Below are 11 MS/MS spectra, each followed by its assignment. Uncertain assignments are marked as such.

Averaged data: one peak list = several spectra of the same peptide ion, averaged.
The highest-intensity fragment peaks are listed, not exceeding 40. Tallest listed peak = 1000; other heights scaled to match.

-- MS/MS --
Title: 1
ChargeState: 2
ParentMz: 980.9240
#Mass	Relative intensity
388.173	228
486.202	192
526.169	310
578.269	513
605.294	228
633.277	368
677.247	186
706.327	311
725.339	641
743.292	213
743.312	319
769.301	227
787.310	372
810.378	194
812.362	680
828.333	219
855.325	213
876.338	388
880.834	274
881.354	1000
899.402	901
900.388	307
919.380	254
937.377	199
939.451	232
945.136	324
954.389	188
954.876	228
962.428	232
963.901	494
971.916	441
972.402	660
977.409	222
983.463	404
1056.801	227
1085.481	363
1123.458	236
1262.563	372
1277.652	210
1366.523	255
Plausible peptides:
* SLSTDQEDWSSFTSADGK: 90%
Fragment matches:
b5-H2O 486.20
y6 578.27
y7 725.34
b7-H2O 743.31
y8 812.36
y15-H2O 2+ 828.33
b8 876.34
y16 2+ 880.83
y9-H2O 881.35
y9 899.40
y17 2+ 937.38
precursor-H2O 2+ 971.92
precursor-NH3 2+ 972.40
y10 1085.48
b12-NH3 1366.52

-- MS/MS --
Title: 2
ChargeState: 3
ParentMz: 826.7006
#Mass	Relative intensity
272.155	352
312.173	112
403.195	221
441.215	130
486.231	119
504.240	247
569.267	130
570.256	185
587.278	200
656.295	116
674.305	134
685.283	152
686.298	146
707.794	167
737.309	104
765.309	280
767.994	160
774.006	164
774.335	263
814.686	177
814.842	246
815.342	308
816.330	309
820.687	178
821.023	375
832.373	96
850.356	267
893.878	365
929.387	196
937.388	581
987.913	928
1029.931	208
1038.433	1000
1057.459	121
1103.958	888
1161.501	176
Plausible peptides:
* SAIMTTSSAVDN(+0.98)AGNQIMDEEHR: 50%
* SAIMTTSSAVDNAGN(+0.98)QIMDEEHR: 45%
The peaks do not settle the modification site.
Fragment matches (best match):
b3 272.16
y2 312.17
b4 403.20
y3 441.22
b5-H2O 486.23
b5 504.24
y4 570.26
b6-H2O 587.28
b7-H2O 674.31
y5 685.28
y12 2+ 707.79
y13 2+ 765.31
y21 3+ 774.01
y21 3+ isotope 774.34
y14 2+ 814.84
y14 2+ isotope 815.34
y6 816.33
precursor-H2O 3+ 820.69
precursor-NH3 3+ 821.02
b9-H2O 832.37
y15 2+ 850.36
y16 2+ 893.88
y17 2+ 937.39
y18 2+ 987.91
y19-NH3 2+ 1029.93
y19 2+ 1038.43
y8 1057.46
y20 2+ 1103.96
b12-H2O 1161.50

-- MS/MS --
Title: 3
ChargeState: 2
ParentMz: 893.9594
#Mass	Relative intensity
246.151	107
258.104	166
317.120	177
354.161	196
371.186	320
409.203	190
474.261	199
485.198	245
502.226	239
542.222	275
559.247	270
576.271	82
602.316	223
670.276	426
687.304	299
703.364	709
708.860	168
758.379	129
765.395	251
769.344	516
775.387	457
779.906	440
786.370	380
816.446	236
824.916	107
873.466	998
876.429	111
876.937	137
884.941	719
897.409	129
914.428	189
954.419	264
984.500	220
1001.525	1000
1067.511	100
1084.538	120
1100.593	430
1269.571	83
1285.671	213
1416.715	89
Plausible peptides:
* QELMGQVQGLTQDLAR: 99%
Fragment matches:
y2 246.15
b2 258.10
MGQ internal 317.12
b3-NH3 354.16
b3 371.19
y4 474.26
b4-NH3 485.20
b4 502.23
b5-NH3 542.22
b5 559.25
y5 602.32
b6-NH3 670.28
b6 687.30
y6 703.36
y13 2+ 708.86
a7 758.38
y14 2+ 765.40
b7-NH3 769.34
b7 786.37
y7 816.45
y8 873.47
precursor-H2O 2+ 884.94
b8-NH3 897.41
b8 914.43
b9-NH3 954.42
y9-NH3 984.50
y9 1001.53
b10-NH3 1067.51
b10 1084.54
y10 1100.59
y12 1285.67
y13 1416.72

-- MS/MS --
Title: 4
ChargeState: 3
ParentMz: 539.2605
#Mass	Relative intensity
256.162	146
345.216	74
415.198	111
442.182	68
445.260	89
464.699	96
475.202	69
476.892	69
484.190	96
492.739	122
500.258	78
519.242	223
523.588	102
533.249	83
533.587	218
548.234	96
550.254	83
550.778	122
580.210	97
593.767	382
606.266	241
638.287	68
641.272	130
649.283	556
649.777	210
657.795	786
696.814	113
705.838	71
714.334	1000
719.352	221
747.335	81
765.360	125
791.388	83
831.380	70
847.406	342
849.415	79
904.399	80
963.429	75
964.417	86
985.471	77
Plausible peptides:
* STLQSDHGASLQSER: 99%
Fragment matches:
y8-H2O 2+ 415.20
b10-NH3 2+ 484.19
y9 2+ 492.74
y4 519.24
precursor-H2O 3+ 533.25
precursor-NH3 3+ 533.59
y10 2+ 550.25
y11 2+ 593.77
y12-NH3 2+ 649.28
y12-NH3 2+ isotope 649.78
y12 2+ 657.80
y13-NH3 2+ 705.84
y13 2+ 714.33
y6 719.35
y8 847.41

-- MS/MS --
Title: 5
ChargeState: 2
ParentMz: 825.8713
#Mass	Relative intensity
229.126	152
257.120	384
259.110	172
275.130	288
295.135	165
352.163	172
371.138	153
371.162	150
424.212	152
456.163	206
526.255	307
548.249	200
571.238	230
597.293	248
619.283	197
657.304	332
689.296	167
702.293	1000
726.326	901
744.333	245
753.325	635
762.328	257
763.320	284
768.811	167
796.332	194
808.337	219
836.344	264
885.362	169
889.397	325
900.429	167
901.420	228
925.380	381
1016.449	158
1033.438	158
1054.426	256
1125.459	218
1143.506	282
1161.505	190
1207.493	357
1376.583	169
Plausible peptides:
* SPAGGGVAEYGSQSQQQ: 90%
Fragment matches:
y2-H2O 257.12
y2 275.13
b4-H2O 295.14
b5-H2O 352.16
b7 526.26
b8 597.29
b9 726.33
y7 762.33
b10 889.40
y8 925.38
b12 1033.44
y9 1054.43
y10 1125.46
b13-H2O 1143.51
b13 1161.51
y11-NH3 1207.49
b15 1376.58

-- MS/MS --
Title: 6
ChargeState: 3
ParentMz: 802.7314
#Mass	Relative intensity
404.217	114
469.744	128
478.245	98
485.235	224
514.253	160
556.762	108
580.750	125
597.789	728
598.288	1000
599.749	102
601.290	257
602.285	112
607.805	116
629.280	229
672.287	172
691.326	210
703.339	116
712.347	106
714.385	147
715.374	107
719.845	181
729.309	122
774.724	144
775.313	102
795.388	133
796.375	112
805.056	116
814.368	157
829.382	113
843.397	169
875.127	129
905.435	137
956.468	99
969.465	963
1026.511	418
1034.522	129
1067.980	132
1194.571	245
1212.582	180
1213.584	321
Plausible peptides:
* SSHTSTAGLLAWPQPDGAASQAPR: 90%
Fragment matches:
b10 2+ 478.25
y10 2+ 485.24
y12 2+ 597.79
y12 2+ isotope 598.29
b7 672.29
b8 729.31
y10 969.47
b11 1026.51
y12 1194.57
b12 1212.58

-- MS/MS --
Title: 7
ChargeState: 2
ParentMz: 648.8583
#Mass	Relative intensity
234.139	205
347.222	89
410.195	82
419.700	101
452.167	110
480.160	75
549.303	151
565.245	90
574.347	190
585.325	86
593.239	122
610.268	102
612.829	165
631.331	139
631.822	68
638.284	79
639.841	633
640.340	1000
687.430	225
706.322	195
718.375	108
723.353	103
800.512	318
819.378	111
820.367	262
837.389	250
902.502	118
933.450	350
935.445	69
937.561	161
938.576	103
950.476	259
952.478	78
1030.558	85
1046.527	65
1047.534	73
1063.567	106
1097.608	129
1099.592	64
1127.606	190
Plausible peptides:
* QAC(+57.02)HLLNILSK: 99%
Fragment matches:
y2 234.14
y3 347.22
b7-H2O 2+ 410.20
b4-NH3 480.16
y9 2+ 549.30
y5 574.35
b5-NH3 593.24
b5 610.27
precursor-H2O 2+ 639.84
precursor-NH3 2+ 640.34
y6 687.43
b6-NH3 706.32
b6 723.35
y7 800.51
b7-H2O 819.38
b7-NH3 820.37
b7 837.39
b8-NH3 933.45
y8 937.56
y8 isotope 938.58
b8 950.48
b9-NH3 1046.53
b9-NH3 isotope 1047.53
b9 1063.57
y9 1097.61

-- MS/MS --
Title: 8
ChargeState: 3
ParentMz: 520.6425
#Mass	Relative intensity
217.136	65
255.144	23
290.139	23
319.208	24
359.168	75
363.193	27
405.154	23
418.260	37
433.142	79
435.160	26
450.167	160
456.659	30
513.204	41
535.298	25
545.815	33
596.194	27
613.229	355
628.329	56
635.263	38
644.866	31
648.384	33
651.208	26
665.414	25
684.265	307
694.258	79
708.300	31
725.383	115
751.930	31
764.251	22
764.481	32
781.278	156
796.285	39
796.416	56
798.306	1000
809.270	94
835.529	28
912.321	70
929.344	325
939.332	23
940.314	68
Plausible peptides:
* RRPAALVAPASPTPR: 90%
Fragment matches:
y2-NH3 255.14
y7 2+ 363.19
b8 2+ 418.26
b5-NH3 535.30
b11 2+ 545.82
y6 628.33
b13 2+ 644.87
b6-NH3 648.38
b6 665.41
y7 725.38
b7 764.48
y8 796.42

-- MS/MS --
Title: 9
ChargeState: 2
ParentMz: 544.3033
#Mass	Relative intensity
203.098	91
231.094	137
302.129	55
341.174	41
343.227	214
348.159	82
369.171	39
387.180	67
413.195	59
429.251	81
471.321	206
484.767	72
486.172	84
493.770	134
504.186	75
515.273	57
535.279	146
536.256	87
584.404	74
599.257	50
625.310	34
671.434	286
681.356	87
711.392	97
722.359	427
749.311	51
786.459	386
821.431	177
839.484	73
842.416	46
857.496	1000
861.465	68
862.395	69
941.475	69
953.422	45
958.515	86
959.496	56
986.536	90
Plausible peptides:
* TEADSIKPVK: 99%
Fragment matches:
a2 203.10
b2 231.09
b3 302.13
y3 343.23
ADSI internal 387.18
b8-NH3 2+ 413.20
y8 2+ 429.25
y4 471.32
y9-H2O 2+ 484.77
b5-H2O 486.17
y9 2+ 493.77
b5 504.19
y5 584.40
b6-H2O 599.26
y6 671.43
y7 786.46
y8-H2O 839.48
b8 842.42
y8 857.50
b9 941.48
y9 986.54

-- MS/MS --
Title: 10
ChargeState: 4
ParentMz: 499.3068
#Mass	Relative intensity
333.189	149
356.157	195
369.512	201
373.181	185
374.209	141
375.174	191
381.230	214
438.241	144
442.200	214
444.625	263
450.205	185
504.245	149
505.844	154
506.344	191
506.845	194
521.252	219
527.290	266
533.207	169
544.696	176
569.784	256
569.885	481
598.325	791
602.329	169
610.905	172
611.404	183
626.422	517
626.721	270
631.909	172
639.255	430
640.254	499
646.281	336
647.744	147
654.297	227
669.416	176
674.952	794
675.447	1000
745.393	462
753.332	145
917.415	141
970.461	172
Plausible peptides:
* SREC(+57.02)LPLILIIRNRLK: 90%
Species: Zea mays
Fragment matches:
b3-NH3 356.16
b3 373.18
b4 533.21
y9 2+ 569.89
b10 2+ 598.33
y10 2+ 626.42
b5 646.28
y5-NH3 669.42
y11 2+ 674.95
y11 2+ isotope 675.45

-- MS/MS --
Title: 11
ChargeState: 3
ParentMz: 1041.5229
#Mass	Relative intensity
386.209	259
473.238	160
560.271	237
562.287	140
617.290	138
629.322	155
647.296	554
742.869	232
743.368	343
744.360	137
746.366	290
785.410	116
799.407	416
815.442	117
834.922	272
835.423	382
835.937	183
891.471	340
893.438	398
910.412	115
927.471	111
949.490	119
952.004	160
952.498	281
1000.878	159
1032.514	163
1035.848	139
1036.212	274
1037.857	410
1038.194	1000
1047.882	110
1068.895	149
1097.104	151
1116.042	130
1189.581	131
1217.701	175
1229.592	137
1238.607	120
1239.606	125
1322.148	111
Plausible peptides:
* RGEPAPGSLGSLYAGALALDDAFFVSSSPNR: 90%
Fragment matches:
y3 386.21
y4 473.24
y5 560.27
y6 647.30
b16 2+ 742.87
b16 2+ isotope 743.37
y7 746.37
b17 2+ 799.41
b18 2+ 834.92
b18 2+ isotope 835.42
b18 2+ 2nd isotope 835.94
b19 2+ 891.47
y8 893.44
precursor-NH3 3+ 1035.85
y24 2+ 1229.59
b25 2+ 1238.61

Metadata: The origin of the sample is Zea mays. Fragmentation | CID.